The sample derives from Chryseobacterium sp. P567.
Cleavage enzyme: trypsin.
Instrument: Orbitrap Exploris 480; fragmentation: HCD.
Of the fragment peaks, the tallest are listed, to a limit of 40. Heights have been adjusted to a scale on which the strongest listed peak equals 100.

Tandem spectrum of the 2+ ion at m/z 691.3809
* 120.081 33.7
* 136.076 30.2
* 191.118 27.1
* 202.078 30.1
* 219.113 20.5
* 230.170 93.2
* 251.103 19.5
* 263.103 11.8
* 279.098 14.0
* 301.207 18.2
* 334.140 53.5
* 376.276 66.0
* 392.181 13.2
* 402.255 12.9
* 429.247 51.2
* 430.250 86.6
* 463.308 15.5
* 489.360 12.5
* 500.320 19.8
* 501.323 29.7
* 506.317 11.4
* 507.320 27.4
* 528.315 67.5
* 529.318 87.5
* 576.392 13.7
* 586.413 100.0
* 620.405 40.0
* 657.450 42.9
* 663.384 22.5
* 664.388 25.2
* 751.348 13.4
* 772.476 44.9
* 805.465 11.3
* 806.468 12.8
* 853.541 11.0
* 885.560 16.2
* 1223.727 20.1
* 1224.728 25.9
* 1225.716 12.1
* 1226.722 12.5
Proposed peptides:
1) AFDYLDAPIK(+229.16) (confidence 99%)
Modifications: a TMT 6/10/11-plex tag on K10; Calculated mass: 1380.7492 Da; Mass error: -1.4 ppm; Explained intensity: 43%; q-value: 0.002
Assignments:
y1+	376.28
y2+	489.36
y3+	586.41
y4+	657.45
y5+	772.48
y6+	885.56
b2+	219.11
b3+	334.14
a2+	191.12
DYL internal	392.18
F immonium	120.08
Y immonium	136.08
intact tag	230.17